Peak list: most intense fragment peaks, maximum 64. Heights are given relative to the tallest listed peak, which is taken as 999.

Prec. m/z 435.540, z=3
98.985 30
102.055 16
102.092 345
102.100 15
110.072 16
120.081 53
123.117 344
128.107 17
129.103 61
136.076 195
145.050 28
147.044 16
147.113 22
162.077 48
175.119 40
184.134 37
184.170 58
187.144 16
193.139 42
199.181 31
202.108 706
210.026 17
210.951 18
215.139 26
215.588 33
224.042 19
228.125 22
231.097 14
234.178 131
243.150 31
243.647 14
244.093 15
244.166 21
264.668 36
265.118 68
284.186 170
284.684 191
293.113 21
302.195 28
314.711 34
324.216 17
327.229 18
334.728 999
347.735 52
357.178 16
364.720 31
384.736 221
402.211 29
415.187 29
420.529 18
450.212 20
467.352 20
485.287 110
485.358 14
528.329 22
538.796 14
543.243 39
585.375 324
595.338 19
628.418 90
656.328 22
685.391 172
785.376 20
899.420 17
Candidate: YELNEIQHCR
Confidence in the match: 90%
PTMs: none | Intensity explained: 9% | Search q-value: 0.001 | Source protein: Light harvesting complex protein (LHCP49, D7G3A4) | Neutral mass: 1303.598 Da | Residues whose order the peaks leave open: Y1-E2, H8-C9
Peak annotations: imm E at 102.055; imm H at 110.072; imm Y at 136.076; y1 at 175.119; a2 at 265.118; b2 at 293.113; y3 at 415.187; y7²⁺ at 450.212; y4 at 543.243; y5 at 656.328; y6 at 785.376; y7 at 899.420

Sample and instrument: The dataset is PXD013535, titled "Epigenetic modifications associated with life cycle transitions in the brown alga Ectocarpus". The specimen is from Ectocarpus siliculosus. The sample: strain: Ec32; material: histones from isolated nuclei; extract: acid-extracted histones, SDS-PAGE gel band, protease digest. The proteins underwent trypsin digestion. Instrument used: Q Exactive HF-X. Fragmentation used: HCD.